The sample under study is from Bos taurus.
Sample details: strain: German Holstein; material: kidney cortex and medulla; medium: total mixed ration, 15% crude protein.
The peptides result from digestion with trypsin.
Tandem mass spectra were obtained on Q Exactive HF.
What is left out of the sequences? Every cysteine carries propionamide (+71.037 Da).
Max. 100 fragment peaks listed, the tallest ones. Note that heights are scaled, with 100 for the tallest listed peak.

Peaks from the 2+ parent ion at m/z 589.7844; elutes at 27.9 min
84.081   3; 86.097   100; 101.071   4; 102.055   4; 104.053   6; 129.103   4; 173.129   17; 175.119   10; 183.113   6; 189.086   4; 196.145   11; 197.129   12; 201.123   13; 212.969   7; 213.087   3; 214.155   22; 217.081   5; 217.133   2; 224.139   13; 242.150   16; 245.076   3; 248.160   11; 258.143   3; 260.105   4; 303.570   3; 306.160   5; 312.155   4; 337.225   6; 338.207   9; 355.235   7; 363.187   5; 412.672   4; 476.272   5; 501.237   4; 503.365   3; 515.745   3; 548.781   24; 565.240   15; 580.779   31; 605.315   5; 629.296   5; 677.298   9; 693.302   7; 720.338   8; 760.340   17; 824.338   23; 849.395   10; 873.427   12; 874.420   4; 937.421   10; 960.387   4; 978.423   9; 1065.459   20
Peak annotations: 86.097: immonium L/I; 101.071: a1; 102.055: immonium E; 104.053: immonium M; 175.119: y1; 214.155: a2; 224.139: b2-H2O; 242.150: b2; 260.105: internal MQ; 337.225: b3-H2O; 338.207: b3-NH3; 355.235: b3; 412.672: y6^2+; 565.240: y4; 580.779: prec-H2O^2+; 629.296: y5-CH4SO; 693.302: y5; 760.340: y6-CH4SO; 824.338: y6; 873.427: y7-CH4SO; 937.421: y7
Shortlist:
1) QLIMQNEM[+15.9949]R (confidence 0.70)
2) QLIM[+15.9949]QNEMR (confidence 0.25)
The fragments leave the site open.
From protein: Plasminogen receptor with a C-terminal lysine (PLGRKT, F6Q722); Position in protein: 46-54
Further peaks fit a co-eluting peptide: ISEEDELDTK (2+, m/z 589.77): 201.123: b2; 248.160: y2; 363.187: y3; 476.272: y4; 605.315: y5; 720.338: y6; 978.423: y8; 1065.459: y9